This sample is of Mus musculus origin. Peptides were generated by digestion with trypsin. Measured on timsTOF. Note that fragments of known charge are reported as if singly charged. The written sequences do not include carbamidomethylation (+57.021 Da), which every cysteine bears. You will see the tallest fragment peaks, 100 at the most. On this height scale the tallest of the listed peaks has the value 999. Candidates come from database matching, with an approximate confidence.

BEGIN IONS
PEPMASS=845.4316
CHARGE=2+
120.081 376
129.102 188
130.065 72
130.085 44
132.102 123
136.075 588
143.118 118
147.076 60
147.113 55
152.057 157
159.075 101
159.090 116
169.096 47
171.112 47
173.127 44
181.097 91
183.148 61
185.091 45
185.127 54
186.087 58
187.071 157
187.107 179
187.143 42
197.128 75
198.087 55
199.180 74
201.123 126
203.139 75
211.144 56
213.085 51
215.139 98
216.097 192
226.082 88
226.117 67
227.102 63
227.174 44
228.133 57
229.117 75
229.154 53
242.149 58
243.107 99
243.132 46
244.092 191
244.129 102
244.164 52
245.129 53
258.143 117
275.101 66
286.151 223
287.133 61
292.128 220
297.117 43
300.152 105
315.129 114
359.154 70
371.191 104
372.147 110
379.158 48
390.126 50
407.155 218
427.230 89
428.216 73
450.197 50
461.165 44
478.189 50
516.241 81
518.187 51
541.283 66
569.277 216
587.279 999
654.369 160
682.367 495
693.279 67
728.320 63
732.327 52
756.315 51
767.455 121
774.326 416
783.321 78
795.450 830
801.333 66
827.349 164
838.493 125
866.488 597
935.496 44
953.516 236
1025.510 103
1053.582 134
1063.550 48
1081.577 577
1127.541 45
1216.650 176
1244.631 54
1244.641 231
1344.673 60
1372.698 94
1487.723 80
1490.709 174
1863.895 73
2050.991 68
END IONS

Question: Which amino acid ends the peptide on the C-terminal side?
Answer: L/I, that is, leucine or isoleucine.

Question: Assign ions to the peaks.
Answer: 132.102 [y1] | 203.139 [y2] | 286.151 [b2] | 569.277 [b4] | 682.367 [b5] | 795.450 [b6] | 866.488 [b7] | 953.516 [b8] | 1081.577 [b9] | 1244.641 [b10] | 1372.698 [b11] | 1487.723 [b12] | 185.127 [y2-H2O] | 300.152 [y3-H2O] | 428.216 [y4-H2O] | 541.283 [a4] | 654.369 [a5] | 767.455 [a6] | 838.493 [a7] | 1053.582 [a9] | 1216.650 [a10] | 287.133 [int. ASQ] | 315.129 [int. QDA] | 379.158 [int. SQY] | 407.155 [int. YQD] | 450.197 [int. ASQY] | 478.189 [int. YQDA] | 136.075 [imm Y] | 159.090 [imm W]

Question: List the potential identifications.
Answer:
- REPWLLASQYQDAI	almost certain, 99%

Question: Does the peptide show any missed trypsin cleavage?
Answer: Yes: after R1 (1 in all).